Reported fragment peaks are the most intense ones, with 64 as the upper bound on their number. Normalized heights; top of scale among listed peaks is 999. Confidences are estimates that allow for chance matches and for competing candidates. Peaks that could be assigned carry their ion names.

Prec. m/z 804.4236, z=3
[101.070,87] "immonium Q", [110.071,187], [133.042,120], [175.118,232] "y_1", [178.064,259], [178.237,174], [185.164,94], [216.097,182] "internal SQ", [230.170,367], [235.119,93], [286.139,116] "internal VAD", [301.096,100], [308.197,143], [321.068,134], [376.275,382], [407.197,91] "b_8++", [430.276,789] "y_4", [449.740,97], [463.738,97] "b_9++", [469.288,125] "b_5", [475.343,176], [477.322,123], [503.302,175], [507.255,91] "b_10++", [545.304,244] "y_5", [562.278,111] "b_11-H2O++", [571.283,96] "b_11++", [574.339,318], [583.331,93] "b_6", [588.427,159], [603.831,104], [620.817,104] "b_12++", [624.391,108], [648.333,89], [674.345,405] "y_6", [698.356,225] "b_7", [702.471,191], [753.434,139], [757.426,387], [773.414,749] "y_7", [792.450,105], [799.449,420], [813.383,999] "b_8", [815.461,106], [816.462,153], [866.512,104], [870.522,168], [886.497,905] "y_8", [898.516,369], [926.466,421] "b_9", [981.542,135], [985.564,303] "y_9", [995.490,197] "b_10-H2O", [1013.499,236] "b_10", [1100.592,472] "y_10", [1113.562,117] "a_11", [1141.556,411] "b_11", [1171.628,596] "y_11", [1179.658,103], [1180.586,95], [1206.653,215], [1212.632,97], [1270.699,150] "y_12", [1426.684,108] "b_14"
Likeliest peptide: GGRVVNDDLSQVADVLVEDGVVR
Assignment confidence: firm
Modified residues: none; Elemental formula: C101H171N31O37; Theoretical neutral mass: 2410.2452 Da; Bond coverage: 16 of 22; Source protein: Amidohydrolase-related domain-containing protein (DPYS, A0ABI7YJM2); Measured neutral mass: 2410.249 Da; Stretches of unproven order: G1-V5, G20-V22

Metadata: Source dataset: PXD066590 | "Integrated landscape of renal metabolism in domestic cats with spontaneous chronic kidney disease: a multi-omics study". Sample from Felis catus. Sample details: material: kidney cortex. Digestion enzyme: trypsin. Source instrument: Orbitrap Fusion Lumos.